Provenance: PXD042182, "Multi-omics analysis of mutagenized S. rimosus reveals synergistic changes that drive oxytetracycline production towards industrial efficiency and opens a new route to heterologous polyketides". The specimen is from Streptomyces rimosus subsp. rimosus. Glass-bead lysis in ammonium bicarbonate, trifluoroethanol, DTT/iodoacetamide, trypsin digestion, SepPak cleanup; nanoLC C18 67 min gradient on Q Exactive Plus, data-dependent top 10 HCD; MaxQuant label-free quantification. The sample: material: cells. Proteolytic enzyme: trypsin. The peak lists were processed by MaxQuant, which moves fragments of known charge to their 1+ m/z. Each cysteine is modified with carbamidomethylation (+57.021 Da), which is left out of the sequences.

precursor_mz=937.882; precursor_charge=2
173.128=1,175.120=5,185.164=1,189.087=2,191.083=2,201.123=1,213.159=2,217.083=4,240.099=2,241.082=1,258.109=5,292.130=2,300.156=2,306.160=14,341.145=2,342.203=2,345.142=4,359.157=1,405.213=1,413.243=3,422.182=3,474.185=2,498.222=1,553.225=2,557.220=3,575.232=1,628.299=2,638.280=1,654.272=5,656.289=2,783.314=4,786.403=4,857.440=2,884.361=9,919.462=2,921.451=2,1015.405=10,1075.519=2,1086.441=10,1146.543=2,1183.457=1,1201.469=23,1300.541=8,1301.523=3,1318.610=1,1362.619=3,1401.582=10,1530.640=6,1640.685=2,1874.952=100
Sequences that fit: {"SEQETVDAMTETMSCR": "99%"}
PTMs: only the fixed ones
Molecular formula: C71H119N21O32S3
Calculated mass: 1873.7492 Da
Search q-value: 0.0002
Protein: asparagine synthase (glutamine-hydrolyzing) (asnO5, A0ABY3ZD70)
Residues: 16-31
Annotated peaks: y1 at 175.120, y3 at 422.182, y4 at 553.225, y5 at 654.272, y6 at 783.314, y7 at 884.361, y8 at 1015.405, y9 at 1086.441, y10 at 1201.469, y11 at 1300.541, y12 at 1401.582, y13 at 1530.640, b2 at 217.083, b3 at 345.142, b4 at 474.185, b5 at 575.232, y10-H2O at 1183.457, y14-H2O at 1640.685, b5-H2O at 557.220, b6-H2O at 656.289, a2 at 189.087, TV-CO internal at 173.128, TV internal at 201.123, EQ-H2O internal at 240.099, EQ internal at 258.109, QET-H2O internal at 341.145, QET internal at 359.157